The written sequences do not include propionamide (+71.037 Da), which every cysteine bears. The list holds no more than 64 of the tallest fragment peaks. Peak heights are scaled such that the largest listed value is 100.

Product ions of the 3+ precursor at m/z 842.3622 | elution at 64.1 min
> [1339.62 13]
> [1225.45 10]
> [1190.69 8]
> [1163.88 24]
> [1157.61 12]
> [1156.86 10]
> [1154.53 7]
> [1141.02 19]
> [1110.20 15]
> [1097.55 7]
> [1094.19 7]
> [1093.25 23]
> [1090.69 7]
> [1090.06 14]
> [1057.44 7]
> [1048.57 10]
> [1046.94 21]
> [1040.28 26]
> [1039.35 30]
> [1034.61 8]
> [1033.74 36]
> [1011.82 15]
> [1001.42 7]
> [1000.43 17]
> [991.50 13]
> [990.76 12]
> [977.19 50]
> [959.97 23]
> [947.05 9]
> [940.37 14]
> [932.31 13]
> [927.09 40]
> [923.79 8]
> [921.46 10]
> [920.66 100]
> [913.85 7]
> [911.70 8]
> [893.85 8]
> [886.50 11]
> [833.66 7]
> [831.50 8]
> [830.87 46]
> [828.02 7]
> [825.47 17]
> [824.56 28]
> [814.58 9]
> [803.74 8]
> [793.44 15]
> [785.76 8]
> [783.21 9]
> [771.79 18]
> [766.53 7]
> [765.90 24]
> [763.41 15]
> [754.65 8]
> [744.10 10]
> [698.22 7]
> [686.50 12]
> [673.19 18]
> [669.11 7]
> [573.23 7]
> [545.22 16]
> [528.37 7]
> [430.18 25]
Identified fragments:
y4 430.18
y5 +D 545.22
y6 +Q 673.19
y8 +NV 886.50
y9 +N 1000.43
y12++ +ANW 686.50
y13++ +D 744.10
y14++ +V 793.44
y17++ +DAF 959.97
y19++ +PY 1090.06
b8 940.37
b9 +V 1039.35
b10 +D 1154.53
b11 +A 1225.45
b12 +N 1339.62
b13++ +W 763.41
b16++ +NNV 927.09
b17++ +Q 990.76
b18++ +D 1048.57
y9 isotope 1001.42
Proposed sequence: CDGPYDAFVDANWNNVQDPGEK (0.99)
Theoretical neutral mass: 2524.0601 Da
Mass error: +1.8 ppm
Bond coverage: 12 of 21
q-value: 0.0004
Measured neutral mass: 2524.065 Da
Residues whose order the peaks leave open: C1-G3, P4-Y5, D6-F8, N15-V16, P19-K22

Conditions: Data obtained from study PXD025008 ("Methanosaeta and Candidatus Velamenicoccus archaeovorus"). Sample conditions: run type: fraction series; organism: Methanosaeta and Candidatus Velamenicoccus archaeovorus (enrichment culture); material: cells; medium: methanogenic medium with limonene as carbon source; extract: 10 000 S pellet (10kS cells); fraction: gel slice 04. For digestion, trypsin was used. Instrument = LTQ Orbitrap Velos; fragmentation = CID. Fragments were measured at unit resolution, so match them within 0.5 m/z.